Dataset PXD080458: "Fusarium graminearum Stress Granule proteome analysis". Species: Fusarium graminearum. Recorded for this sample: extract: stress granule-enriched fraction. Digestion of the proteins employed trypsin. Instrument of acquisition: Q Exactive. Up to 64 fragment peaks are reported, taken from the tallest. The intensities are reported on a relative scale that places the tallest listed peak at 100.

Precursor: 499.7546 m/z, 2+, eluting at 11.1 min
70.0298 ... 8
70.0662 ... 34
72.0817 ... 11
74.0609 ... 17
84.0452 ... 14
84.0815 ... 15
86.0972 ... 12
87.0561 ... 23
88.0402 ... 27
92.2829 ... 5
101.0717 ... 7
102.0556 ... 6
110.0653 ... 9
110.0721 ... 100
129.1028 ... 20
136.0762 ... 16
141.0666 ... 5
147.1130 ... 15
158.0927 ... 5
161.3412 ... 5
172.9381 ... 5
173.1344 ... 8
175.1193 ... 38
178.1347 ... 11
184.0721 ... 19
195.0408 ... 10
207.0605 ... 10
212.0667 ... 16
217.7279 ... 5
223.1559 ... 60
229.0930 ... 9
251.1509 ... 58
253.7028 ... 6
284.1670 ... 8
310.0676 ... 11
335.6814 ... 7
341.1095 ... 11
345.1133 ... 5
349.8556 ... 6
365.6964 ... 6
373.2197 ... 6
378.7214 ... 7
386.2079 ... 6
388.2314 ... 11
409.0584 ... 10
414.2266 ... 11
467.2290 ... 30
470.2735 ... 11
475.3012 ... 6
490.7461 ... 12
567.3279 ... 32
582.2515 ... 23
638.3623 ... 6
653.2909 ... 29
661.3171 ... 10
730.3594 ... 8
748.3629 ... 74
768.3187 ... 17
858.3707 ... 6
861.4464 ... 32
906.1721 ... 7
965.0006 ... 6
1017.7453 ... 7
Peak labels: 72.0817 [Imm-V]; 86.0972 [Imm-L/I]; 87.0561 [Imm-N]; 88.0402 [Imm-D]; 110.0721 [Imm-H]; 158.0927 [y1-NH3]; 175.1193 [y1]; 223.1559 [a2]; 251.1509 [b2]; 388.2314 [y3]; 490.7461 [precursor-H2O²⁺]; 748.3629 [y7]; 861.4464 [y8]
Proposed peptides:
- HLSSADNVR [very high]
Formula: C40H67N15O15
Monoisotopic mass: 997.4941 Da
Precursor mass error: +0.5 ppm
Bond coverage: 4 of 8
Protein match: RNA helicase (FUG_LOCUS296837, A0A4U9FAZ0)
Residues: 664-672
Taxon: Gibberella zeae
Probable co-eluting peptide: NNDADYER (2+), giving 229.0930 [b2]; 467.2290 [y3]; 582.2515 [y4]; 653.2909 [y5]; 768.3187 [y6]